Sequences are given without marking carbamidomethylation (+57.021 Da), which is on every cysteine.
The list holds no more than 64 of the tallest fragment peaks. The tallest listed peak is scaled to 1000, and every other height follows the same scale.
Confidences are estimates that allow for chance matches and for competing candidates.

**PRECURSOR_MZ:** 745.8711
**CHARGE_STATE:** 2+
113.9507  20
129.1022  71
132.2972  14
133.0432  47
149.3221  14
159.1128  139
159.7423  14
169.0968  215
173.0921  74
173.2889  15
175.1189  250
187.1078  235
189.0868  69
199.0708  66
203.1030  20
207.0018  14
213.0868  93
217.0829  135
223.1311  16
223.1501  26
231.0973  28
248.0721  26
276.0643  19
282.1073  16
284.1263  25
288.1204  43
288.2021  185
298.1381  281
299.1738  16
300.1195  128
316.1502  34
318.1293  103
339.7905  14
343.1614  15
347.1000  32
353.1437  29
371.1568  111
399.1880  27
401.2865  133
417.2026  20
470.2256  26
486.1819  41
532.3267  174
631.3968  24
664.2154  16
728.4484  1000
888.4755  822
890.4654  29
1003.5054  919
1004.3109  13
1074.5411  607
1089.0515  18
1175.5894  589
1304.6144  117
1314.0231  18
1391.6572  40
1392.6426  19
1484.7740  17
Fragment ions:
133.0432 → imm(C(cam))
159.1128 → a2
169.0968 → b2-18
173.0921 → internal TA
175.1189 → y1
187.1078 → b2
189.0868 → internal SE-28
199.0708 → internal SE-18
203.1030 → internal ET-28
213.0868 → internal ET-18
217.0829 → internal SE
231.0973 → internal ET
276.0643 → internal DC
288.1204 → internal TAD
288.2021 → y2
298.1381 → b3-18
300.1195 → internal SET-18
316.1502 → b3
318.1293 → internal SET
347.1000 → internal ADC
399.1880 → b4-18
401.2865 → y3
470.2256 → b5-18
532.3267 → y4
631.3968 → y5
728.4484 → y6
888.4755 → y7
1003.5054 → y8
1074.5411 → y9
1175.5894 → y10
1391.6572 → y12
Peptide call: VSETADCPVMIIR (confidence 99%)
Modified residues: only the fixed ones; Formula: C62H107N17O21S2; Precursor mass error: +0.5 ppm; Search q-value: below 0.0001; Species: Nitrososphaera viennensis; Precursor neutral mass: 1489.728 Da; Order taken from the database: none

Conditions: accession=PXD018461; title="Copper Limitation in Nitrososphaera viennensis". Organism(s): Nitrososphaera viennensis EN76. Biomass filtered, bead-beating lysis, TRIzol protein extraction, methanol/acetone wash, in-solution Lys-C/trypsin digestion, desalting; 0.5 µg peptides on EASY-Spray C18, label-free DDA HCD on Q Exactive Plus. Conditions of this sample: strain: EN76; material: cells; treatment: copper limitation (TETA chelator); time: 13 days; extract: TRIzol protein extract. Proteolysis: trypsin. Data acquired on Q Exactive Plus. Fragments with a clear isotope pattern were recalculated as singly charged ions.